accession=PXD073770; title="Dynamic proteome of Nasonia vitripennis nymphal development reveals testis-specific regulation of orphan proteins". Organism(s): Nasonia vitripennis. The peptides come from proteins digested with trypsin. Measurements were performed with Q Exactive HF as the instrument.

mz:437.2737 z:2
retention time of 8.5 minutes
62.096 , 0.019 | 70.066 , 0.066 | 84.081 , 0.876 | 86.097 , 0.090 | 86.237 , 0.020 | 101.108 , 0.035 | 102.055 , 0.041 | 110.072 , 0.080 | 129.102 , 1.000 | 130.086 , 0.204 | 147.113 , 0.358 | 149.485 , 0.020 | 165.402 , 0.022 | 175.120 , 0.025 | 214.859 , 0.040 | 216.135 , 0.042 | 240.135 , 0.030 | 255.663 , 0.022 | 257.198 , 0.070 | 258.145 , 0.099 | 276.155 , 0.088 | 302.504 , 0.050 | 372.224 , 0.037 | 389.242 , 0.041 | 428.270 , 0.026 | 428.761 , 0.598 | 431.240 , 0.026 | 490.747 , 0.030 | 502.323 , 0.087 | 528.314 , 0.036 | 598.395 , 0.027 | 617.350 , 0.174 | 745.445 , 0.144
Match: KKDILEK
Certainty: 99%
Not ruled out: n/a
Modifications: none; Calculated mass: 872.5331 Da; Mass error: -0.3 ppm; Bonds covered: 6 of 6; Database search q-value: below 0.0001
Fragment assignments:
84.081,imm K-NH3
86.097,imm L/I
101.108,a1
102.055,imm E
129.102,y1-H2O
130.086,y1-NH3
147.113,y1
257.198,b2
258.145,y2-H2O
276.155,y2
372.224,b3
389.242,y3
428.270,prec-H2O 2+
428.761,prec-NH3 2+
502.323,y4
598.395,b5
617.350,y5
745.445,y6